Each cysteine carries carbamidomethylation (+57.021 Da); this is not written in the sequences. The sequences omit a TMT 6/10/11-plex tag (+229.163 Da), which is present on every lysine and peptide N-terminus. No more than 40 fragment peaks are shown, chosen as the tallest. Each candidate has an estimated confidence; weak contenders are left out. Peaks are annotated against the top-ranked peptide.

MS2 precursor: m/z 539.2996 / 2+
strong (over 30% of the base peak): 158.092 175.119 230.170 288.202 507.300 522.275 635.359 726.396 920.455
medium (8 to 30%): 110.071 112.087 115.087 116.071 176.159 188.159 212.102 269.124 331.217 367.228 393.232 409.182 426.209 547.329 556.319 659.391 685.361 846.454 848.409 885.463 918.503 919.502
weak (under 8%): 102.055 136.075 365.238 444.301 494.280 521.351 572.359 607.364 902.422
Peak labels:
Imm-E: 102.055
Imm-R-17: 112.087
Imm-Y: 136.075
y1-17: 158.092
y1: 175.119
int. PN: 212.102
cleaved tag: 230.170
int. PNG: 269.124
a1: 365.238
b1: 393.232
y4-17: 426.209
a2: 494.280
b2: 522.275
y5: 556.319
a3: 607.364
b3: 635.359
y6: 685.361
b5: 846.454
b6-18: 885.463
Call: YELPNGR 0.95
Modifications: only the fixed ones
Calculated mass: 1076.5817 Da
Precursor error: +2.7 ppm
Bonds covered: 5 of 6
Organism: Nematostella vectensis
Observed mass: 1076.585 Da
Order not shown by the fragments: P4-N5

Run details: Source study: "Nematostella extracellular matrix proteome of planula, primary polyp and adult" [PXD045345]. Sample from Nematostella vectensis. The protease here was trypsin. Analysis was carried out on Q Exactive.